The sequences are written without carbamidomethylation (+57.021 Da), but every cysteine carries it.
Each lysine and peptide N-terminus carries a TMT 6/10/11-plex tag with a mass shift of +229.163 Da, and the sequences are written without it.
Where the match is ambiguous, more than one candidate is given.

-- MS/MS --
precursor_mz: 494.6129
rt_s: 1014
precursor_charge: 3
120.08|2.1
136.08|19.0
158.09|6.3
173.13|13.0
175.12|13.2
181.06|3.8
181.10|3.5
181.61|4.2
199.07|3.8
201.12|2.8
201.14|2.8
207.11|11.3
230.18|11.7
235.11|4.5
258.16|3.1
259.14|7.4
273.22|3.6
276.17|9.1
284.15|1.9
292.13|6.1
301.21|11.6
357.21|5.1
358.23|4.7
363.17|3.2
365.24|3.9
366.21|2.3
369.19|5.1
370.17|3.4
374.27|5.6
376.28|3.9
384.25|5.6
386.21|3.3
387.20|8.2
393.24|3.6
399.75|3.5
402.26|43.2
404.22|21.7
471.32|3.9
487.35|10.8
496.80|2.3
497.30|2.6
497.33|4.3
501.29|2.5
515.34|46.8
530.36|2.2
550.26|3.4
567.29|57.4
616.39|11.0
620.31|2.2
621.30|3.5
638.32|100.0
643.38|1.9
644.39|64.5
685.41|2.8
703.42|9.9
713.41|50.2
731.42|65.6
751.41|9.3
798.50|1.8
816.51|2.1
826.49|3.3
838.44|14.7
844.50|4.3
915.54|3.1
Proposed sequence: ATLESIAYQTR 0.99
Modifications: only the fixed ones
Monoisotopic mass: 1480.8088 Da
Mass error: +5.4 ppm
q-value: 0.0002
Taxon: Escherichia coli
Neutral mass: 1480.817 Da
Residues the ladder does not order: A1-E4
Fragment matches:
136.08  immonium Y
158.09  y1-NH3
173.13  int SI-CO
175.12  y1
201.12  int SI
207.11  int AY-CO
235.11  int AY
258.16  y2-H2O
259.14  y2-NH3
276.17  y2
284.15  y4 2+
292.13  int YQ
363.17  int AYQ
386.21  y3-H2O
387.20  y3-NH3
404.22  y3
550.26  y4-NH3
567.29  y4
620.31  y5-H2O
621.30  y5-NH3
638.32  y5
644.39  b4
713.41  b5-H2O
731.42  b5
751.41  y6
816.51  a6
826.49  b6-H2O
838.44  y7
844.50  b6
915.54  b7

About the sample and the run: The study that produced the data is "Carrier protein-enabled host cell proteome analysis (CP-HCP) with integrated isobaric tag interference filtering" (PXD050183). Species sampled: Escherichia coli. Experimental condition: strain: DH5-alpha; material: cell lysate digest; medium: LB broth. Digestion enzyme: trypsin. Instrument: Orbitrap Fusion; fragmentation: HCD.